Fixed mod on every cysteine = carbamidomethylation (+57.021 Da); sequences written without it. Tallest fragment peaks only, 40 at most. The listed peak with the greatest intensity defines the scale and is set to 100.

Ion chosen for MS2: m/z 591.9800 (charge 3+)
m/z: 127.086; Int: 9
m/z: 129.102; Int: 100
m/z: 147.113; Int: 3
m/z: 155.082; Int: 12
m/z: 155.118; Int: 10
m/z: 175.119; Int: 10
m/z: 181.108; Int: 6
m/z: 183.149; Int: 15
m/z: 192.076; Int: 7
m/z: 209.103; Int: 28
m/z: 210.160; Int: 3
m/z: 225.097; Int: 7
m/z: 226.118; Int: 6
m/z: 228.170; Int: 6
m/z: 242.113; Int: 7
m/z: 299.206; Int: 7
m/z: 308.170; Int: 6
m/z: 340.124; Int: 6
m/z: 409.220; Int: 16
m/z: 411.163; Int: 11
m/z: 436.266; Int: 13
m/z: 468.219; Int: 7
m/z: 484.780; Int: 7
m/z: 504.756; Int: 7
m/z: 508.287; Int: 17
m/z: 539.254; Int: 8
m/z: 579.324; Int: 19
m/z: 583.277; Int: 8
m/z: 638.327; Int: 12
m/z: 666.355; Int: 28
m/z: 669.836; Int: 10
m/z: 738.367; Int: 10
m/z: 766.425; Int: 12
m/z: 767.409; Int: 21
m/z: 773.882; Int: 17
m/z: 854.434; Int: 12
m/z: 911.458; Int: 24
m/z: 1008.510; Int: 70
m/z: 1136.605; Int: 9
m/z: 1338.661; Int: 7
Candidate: KVAHSDKPGSTSAVSFR
P(correct): 99%
Not ruled out: none close
Modified residues: none; Molecular formula: C76H124N24O25; Theoretical neutral mass: 1772.9169 Da; Intensity explained: 72%; Backbone bonds with an ion: 13 of 16; Source protein: Vesicle-associated membrane protein-associated protein A (Vapa, Q9WV55); Position in protein: 205-221; Protein's organism: Mus musculus; Observed mass: 1772.918 Da
Assignments:
m/z: 127.086; Int: 9 = PG-CO internal
m/z: 129.102; Int: 100 = unassigned
m/z: 147.113; Int: 3 = unassigned
m/z: 155.082; Int: 12 = PG internal
m/z: 155.118; Int: 10 = unassigned
m/z: 175.119; Int: 10 = y1
m/z: 181.108; Int: 6 = AH-CO internal
m/z: 183.149; Int: 15 = unassigned
m/z: 192.076; Int: 7 = unassigned
m/z: 209.103; Int: 28 = AH internal
m/z: 210.160; Int: 3 = b2-H2O
m/z: 225.097; Int: 7 = HS internal
m/z: 226.118; Int: 6 = unassigned
m/z: 228.170; Int: 6 = b2
m/z: 242.113; Int: 7 = PGS internal
m/z: 299.206; Int: 7 = b3
m/z: 308.170; Int: 6 = VAH internal
m/z: 340.124; Int: 6 = HSD internal
m/z: 409.220; Int: 16 = y3
m/z: 411.163; Int: 11 = AHSD internal
m/z: 436.266; Int: 13 = b4
m/z: 468.219; Int: 7 = HSDK internal
m/z: 484.780; Int: 7 = unassigned
m/z: 504.756; Int: 7 = y10++
m/z: 508.287; Int: 17 = y4
m/z: 539.254; Int: 8 = unassigned
m/z: 579.324; Int: 19 = y5
m/z: 583.277; Int: 8 = unassigned
m/z: 638.327; Int: 12 = b6
m/z: 666.355; Int: 28 = y6
m/z: 669.836; Int: 10 = y13++
m/z: 738.367; Int: 10 = y14++
m/z: 766.425; Int: 12 = b7
m/z: 767.409; Int: 21 = y7
m/z: 773.882; Int: 17 = y15++
m/z: 854.434; Int: 12 = y8
m/z: 911.458; Int: 24 = y9
m/z: 1008.510; Int: 70 = y10
m/z: 1136.605; Int: 9 = y11
m/z: 1338.661; Int: 7 = y13

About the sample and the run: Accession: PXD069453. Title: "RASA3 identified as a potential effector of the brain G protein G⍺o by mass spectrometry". The sample was taken from Mus musculus. Sample conditions: material: whole brain lysate immunoprecipitate; treatment: anti-Gαo IP, GDP; dose: 100 µM nucleotide; extract: gel plug in-gel tryptic digest. The protease here was trypsin. Acquisition was done on Q Exactive Plus.